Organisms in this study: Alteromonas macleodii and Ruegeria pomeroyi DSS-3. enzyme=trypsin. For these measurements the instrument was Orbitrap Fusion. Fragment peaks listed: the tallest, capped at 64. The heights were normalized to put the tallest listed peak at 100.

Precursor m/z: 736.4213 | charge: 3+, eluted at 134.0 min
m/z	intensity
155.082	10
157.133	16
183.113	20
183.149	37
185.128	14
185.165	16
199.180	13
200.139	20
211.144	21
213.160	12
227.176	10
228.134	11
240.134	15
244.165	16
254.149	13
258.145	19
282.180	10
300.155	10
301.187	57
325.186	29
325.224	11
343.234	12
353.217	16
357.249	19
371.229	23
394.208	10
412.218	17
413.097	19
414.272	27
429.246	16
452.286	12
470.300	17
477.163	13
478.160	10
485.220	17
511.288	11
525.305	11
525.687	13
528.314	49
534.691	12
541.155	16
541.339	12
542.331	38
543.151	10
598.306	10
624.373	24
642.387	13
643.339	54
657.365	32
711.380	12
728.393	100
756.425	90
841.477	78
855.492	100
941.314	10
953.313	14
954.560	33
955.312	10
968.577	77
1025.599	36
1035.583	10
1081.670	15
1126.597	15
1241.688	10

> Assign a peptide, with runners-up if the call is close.
1. VGTLVATPLNC[Carbamidomethyl]LLVLDNGPIK (prob. 99%)

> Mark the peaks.
155.08 = int(GP), 183.15 = int(PL-CO), 185.17 = int(LV-CO), 199.18 = int(LL-CO), 200.14 = int(LN-CO), 211.14 = int(PL), 213.16 = int(LV), 227.18 = int(LL), 228.13 = int(LN), 240.13 = b3-H2O+, 258.15 = b3+, 325.19 = int(PLN), 343.23 = a4+, 353.22 = b4-H2O+, 357.25 = y3+, 371.23 = b4+, 414.27 = y4+, 452.29 = b5-H2O+, 470.30 = b5+, 485.22 = int(PLNC[Carbamidomethyl]), 511.29 = y5-NH3+, 528.31 = y5+, 541.34 = b6+, 598.31 = int(PLNC[Carbamidomethyl]L), 624.37 = b7-H2O+, 642.39 = b7+, 643.34 = y6+, 756.43 = y7+, 855.49 = y8+, 968.58 = y9+, 1081.67 = y10+, 1126.60 = b11+, 1241.69 = y11+

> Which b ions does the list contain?
b3, b4, b5, b6, b7 and b11.

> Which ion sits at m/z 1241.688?
Peak at m/z 1241.688, assigned y11+: the last 11 residues (CLLVLDNGPIK), charge 1+.

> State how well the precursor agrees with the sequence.
m/z (calc) = 736.4205; error = +1.2 ppm.